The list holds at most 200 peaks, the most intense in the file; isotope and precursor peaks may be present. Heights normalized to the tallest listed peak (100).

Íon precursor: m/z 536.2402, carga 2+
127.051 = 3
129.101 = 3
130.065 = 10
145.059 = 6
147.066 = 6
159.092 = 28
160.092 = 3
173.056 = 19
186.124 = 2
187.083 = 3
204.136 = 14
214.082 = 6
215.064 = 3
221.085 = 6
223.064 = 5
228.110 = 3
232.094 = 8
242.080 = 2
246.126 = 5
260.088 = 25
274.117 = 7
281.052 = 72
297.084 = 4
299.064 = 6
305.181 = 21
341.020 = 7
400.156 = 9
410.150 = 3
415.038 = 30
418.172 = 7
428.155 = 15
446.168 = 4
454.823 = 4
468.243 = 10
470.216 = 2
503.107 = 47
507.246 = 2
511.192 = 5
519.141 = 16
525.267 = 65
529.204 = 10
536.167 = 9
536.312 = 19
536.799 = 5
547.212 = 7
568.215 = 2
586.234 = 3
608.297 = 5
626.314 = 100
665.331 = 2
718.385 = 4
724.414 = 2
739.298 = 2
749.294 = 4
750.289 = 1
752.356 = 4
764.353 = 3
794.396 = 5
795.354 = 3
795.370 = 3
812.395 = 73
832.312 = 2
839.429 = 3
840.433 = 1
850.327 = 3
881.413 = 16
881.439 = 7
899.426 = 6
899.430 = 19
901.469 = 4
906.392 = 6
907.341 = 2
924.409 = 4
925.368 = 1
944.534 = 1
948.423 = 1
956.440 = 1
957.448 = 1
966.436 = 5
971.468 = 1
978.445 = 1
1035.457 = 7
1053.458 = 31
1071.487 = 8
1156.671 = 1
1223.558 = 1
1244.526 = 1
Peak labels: y1-H2O (129.101), a2 (145.059), imm W (159.092), b2 (173.056), y2-H2O (186.124), y2 (204.136), a3 (232.094), b3-H2O (242.080), b3 (260.088), int(SW) (274.117), y3 (305.181), a4 (418.172), b4-H2O (428.155), b4 (446.168), y4 (468.243), y9-NH3 2+ (470.216), y5 (525.267), b5-H2O (529.204), b5 (547.212), b6-H2O (586.234), y6-H2O (608.297), y6 (626.314), b7-H2O (749.294), y7-H2O (794.396), y7-NH3 (795.370), y7 (812.395), b8-H2O (850.327), y8-H2O (881.413), y8 (899.426), b9 (925.368), y9 (956.440), y9 iso1 (957.448)
Potential peptides:
#1 DGSWTGYTGK (prob. 99%)
Molecular formula: C47H66N12O17
Calculated mass: 1070.4669 Da
Mass error: -1.0 ppm
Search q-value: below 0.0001
Neutral mass: 1070.466 Da
Residues the ladder does not order: none

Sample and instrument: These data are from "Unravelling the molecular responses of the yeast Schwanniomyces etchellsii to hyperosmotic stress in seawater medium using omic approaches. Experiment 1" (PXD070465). Sample details: organism: Schwanniomyces etchellsii; strain: CECT 11406; material: yeast cells. The peptides result from digestion with trypsin. Acquisition instrument: TripleTOF 6600+.